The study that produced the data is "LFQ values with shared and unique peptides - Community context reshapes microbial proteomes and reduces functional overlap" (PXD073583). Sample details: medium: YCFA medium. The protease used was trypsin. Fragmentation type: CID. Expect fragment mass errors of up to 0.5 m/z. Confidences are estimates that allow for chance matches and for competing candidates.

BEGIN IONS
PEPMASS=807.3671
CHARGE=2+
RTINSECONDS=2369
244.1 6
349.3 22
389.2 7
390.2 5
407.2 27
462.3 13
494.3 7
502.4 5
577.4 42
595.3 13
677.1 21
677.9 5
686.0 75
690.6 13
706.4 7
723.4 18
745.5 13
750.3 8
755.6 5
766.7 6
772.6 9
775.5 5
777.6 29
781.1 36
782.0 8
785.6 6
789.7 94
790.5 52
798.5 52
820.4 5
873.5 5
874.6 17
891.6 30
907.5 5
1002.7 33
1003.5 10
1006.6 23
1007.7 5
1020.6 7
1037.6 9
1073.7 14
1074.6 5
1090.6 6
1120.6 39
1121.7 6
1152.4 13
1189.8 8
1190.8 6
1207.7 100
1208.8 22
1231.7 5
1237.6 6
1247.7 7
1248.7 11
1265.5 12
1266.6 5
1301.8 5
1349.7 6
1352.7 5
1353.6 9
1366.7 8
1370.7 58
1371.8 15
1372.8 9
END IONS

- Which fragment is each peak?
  [(349.3, "y3 +TTK"), (462.3, "y4 +L"), (577.4, "y5 +D"), (690.6, "y6 +L"), (777.6, "y7 +S"), (891.6, "y8 +N"), (1006.6, "y9 +D"), (1120.6, "y10 +N"), (1207.7, "y11 +S"), (1370.7, "y12 +Y"), (686.0, "y12²⁺"), (244.1, "b2 +NE"), (407.2, "b3 +Y"), (494.3, "b4 +S"), (723.4, "b6 +ND"), (1037.6, "b9 +NSL"), (1152.4, "b10 +D"), (1265.5, "b11 +L"), (1366.7, "b12 +T"), (873.5, "y8-H2O"), (874.6, "y8-NH3"), (595.3, "y11-H2O²⁺"), (1352.7, "y12-H2O"), (1353.6, "y12-NH3"), (677.1, "y12-H2O²⁺"), (706.4, "b6-NH3"), (820.4, "b7-NH3"), (907.5, "b8-NH3"), (1020.6, "b9-NH3"), (1247.7, "b11-H2O"), (1248.7, "b11-NH3"), (1349.7, "b12-NH3"), (1237.6, "a11"), (798.5, "parent-H2O²⁺"), (1007.7, "y9 13C"), (1121.7, "y10 13C"), (1208.8, "y11 13C"), (1266.6, "b11 13C"), (1371.8, "y12 13C")]

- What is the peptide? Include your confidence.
  NEYSNDNSLDLTTK
Estimated confidence: 99%

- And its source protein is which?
  Small subunit ribosomal protein S1 (SAMN02745229_03722, A0A1M6EGE7, Butyrivibrio fibrisolvens), residues 52 to 65.